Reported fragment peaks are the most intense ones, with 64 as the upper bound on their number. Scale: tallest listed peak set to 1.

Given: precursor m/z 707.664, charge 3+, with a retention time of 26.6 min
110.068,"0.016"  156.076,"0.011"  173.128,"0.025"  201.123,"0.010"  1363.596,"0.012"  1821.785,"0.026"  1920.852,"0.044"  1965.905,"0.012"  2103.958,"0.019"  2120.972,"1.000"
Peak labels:
| m/z | ion |
|---|---|
| 156.08 | y1 |
| 1363.60 | y13 |
| 1821.79 | y17 |
| 1920.85 | y18 |
| 201.12 | b2 |
| 1965.91 | b19 |
| 173.13 | a2 |
| 2120.97 | precursor |
Peptide matches:
1. TVVGTYHGSPDQSHQVTGNH	0.60
Observed mass: 2119.970 Da

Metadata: This one is from Homo sapiens. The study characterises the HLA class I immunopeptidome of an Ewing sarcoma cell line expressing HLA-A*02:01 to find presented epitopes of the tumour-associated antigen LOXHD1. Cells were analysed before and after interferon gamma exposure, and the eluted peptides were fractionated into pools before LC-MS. Conditions of this sample: run type: fraction series; strain: SK-N-MC expressing HLA-A*02:01; material: cells; health: Ewing sarcoma; treatment: untreated; extract: HLA class I peptides (bb7.2 immunoprecipitation); fraction: 10. Was there a digestion step? No, the peptides were measured without protease treatment. The instrument in this experiment was Orbitrap Fusion.